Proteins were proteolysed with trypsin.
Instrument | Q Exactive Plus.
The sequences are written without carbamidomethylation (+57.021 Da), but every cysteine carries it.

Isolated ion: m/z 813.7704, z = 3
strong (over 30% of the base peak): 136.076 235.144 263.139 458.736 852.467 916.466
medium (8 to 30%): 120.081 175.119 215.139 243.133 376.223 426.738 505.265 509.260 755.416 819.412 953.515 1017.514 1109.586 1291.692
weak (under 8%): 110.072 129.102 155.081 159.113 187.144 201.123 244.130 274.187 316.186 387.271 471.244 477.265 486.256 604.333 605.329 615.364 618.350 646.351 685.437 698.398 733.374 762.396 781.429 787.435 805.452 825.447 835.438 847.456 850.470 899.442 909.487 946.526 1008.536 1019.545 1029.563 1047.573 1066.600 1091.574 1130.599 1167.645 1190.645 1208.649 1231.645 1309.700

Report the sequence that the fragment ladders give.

In neutral form, the 3+ precursor at m/z 813.7704 has a mass of 2438.289 Da.

y ions in order from the C-terminus, measured from water plus a proton (19.018):
y1 175.119: +156.101 = R
y2 274.187: +99.068 = V
y3 387.271: +113.084 = L/I
y(n) 762.396: +375.125 = an unresolved gap
y(n) 819.412: +57.016 = G
y(n) 916.466: +97.054 = P
y(n) 1017.514: +101.048 = T
y(n) 1130.599: +113.085 = L/I
y(n) 1231.645: +101.046 = T
From the last y ion to the intact peptide (MH+): 1207.65 = an unresolved gap

b series | from N-terminus | start H+ (1.007):
b2 263.139: +262.132 = a gap that could be V + Y
b3 376.223: +113.084 = L/I
b4 505.265: +129.042 = E
b5 618.350: +113.085 = L/I
b6 733.374: +115.024 = D
b8 1008.536: +275.162 = a gap that could be F + K
b9 1109.586: +101.050 = T
b10 1208.649: +99.063 = V
b11 1309.700: +101.051 = T

So far the sequence reads [262.132 Da]LELD[275.162 Da]TVTLTPG[375.125 Da]LVR, with masses in place of the unread parts. Mass does not tell L from I, so L stands for either.

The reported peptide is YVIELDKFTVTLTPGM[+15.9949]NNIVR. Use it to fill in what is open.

Gap 262.132 -> YV (262.132)
Gap 275.162 -> KF (275.163)
Gap 375.125 -> M[+15.9949]NN (375.121)
The peptide's calculated mass is 2438.288 Da.

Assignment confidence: confident, 99%
Interpreted peaks: 175.119 [y1]; 274.187 [y2]; 387.271 [y3]; 762.396 [y6]; 819.412 [y7]; 916.466 [y8]; 458.736 [y8++]; 1017.514 [y9]; 509.260 [y9++]; 1130.599 [y10]; 1231.645 [y11]; 263.139 [b2]; 376.223 [b3]; 505.265 [b4]; 618.350 [b5]; 733.374 [b6]; 1008.536 [b8]; 1109.586 [b9]; 1208.649 [b10]; 1309.700 [b11]; 698.398 [y6-CH4SO]; 755.416 [y7-CH4SO]; 852.467 [y8-CH4SO]; 899.442 [y8-NH3]; 426.738 [y8-CH4SO++]; 953.515 [y9-CH4SO]; 1066.600 [y10-CH4SO]; 1167.645 [y11-CH4SO]; 1091.574 [b9-H2O]; 1190.645 [b10-H2O]; 1291.692 [b11-H2O]; 646.351 [b11-H2O++]; 235.144 [a2]; 155.081 [int(PG)]; 187.144 [int(TL-CO)]; 201.123 [int(TV)]; 215.139 [int(TL)]; 243.133 [int(IE)]; 244.130 [int(DK)]; 316.186 [int(TLT)]; 471.244 [int(IELD)]; 486.256 [int(ELDK)]; 120.081 [imm. F]; 136.076 [imm. Y]